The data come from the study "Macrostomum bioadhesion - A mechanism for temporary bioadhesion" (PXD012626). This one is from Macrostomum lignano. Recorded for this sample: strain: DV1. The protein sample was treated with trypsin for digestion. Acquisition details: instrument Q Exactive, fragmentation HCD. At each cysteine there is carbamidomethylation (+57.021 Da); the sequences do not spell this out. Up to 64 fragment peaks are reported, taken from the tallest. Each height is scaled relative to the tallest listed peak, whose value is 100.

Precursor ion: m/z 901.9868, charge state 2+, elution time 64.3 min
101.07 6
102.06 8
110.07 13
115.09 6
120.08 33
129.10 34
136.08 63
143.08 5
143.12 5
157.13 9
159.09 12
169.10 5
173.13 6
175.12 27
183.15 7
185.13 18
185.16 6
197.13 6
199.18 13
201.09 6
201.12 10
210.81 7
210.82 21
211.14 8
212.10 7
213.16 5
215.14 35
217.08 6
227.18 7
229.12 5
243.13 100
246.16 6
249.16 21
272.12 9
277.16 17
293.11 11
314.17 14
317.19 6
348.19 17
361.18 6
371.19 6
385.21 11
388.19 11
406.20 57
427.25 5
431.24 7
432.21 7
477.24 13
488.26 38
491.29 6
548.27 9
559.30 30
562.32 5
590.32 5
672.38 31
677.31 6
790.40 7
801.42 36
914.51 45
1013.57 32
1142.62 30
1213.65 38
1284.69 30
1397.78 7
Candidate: LEYLAAEVLELAGNAAR
ID confidence: 0.99
Could also be: none found
Chemical formula: C80H131N21O26 | Precursor error: +0.9 ppm | Intensity explained: 79% | Bonds covered: 15 of 16 | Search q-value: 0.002 | Neutral mass: 1801.959 Da | Residues the ladder does not order: L1-E2
What each peak is: 102.06 is imm(E), 115.09 is AA-CO internal, 136.08 is imm(Y), 143.08 is AA internal, 157.13 is LA-CO internal, 175.12 is y(1), 185.13 is LA internal, 185.16 is VL-CO internal, 201.09 is AE internal, 201.12 is EV-CO internal, 213.16 is VL internal, 215.14 is a(2), 229.12 is EV internal, 243.13 is b(2), 246.16 is y(2), 249.16 is YL-CO internal, 272.12 is AAE internal, 277.16 is YL internal, 293.11 is EY internal, 314.17 is ELA internal, 317.19 is y(3), 348.19 is YLA internal, 371.19 is AAEV internal, 385.21 is LAAE internal, 388.19 is b(3)-H2O, 406.20 is b(3), 427.25 is LELA internal, 431.24 is y(4), 477.24 is EYLA internal, 488.26 is y(5), 559.30 is y(6), 562.32 is a(5), 590.32 is b(5), 672.38 is y(7), 790.40 is b(7), 801.42 is y(8), 914.51 is y(9), 1013.57 is y(10), 1142.62 is y(11), 1213.65 is y(12), 1284.69 is y(13), 1397.78 is y(14)